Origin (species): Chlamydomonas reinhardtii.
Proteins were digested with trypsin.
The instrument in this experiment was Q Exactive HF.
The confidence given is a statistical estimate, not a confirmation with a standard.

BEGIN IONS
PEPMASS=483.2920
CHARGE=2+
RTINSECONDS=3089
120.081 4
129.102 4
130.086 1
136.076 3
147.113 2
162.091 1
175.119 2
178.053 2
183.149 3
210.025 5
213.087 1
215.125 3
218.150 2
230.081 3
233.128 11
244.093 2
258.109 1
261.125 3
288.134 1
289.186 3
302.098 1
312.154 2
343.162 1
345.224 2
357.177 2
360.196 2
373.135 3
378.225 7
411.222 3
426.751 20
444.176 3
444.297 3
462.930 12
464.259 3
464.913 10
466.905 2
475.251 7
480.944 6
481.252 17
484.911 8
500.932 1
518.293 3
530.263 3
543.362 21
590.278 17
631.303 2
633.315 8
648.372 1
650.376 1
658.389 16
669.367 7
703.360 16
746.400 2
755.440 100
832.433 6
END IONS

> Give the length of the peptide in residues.
Length: 9 residues.

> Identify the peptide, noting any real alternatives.
LPPDVVVAR
Estimated probability: 99%

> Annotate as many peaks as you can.
y1 (175.12), a2 (183.15), internal PD (213.09), internal PDV (312.15), y3 (345.22), y7²⁺ (378.23), internal PDVV (411.22), y8²⁺ (426.75), y4 (444.30), y5 (543.36), y6 (658.39), y7 (755.44)

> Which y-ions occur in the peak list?
y1, y3, y4, y5, y6, y7 and y8.

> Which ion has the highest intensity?
The ion at m/z 755.440 is y7, corresponding to the last 7 residues (PDVVVAR), charge 1+.